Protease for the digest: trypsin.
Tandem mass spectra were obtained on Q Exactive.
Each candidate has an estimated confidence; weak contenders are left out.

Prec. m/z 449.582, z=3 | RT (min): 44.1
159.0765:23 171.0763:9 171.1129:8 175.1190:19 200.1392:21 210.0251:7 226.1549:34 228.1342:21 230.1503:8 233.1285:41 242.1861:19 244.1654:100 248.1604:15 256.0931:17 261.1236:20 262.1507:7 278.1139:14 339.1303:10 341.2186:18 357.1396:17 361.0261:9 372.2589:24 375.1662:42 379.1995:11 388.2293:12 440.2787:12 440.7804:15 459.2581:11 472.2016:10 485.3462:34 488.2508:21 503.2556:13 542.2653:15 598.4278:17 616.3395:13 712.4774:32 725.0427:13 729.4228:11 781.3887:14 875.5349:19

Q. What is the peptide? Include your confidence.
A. TGTDPYNILKPK [secure]

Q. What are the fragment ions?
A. b2 (159.0765) | y2-H2O (226.1549) | y2 (244.1654) | internal-NIL (341.2186) | b4-H2O (357.1396) | y3 (372.2589) | internal-PYN (375.1662) | b5 (472.2016) | y4 (485.3462) | internal-PYNI (488.2508) | y5 (598.4278) | y6 (712.4774) | y7 (875.5349)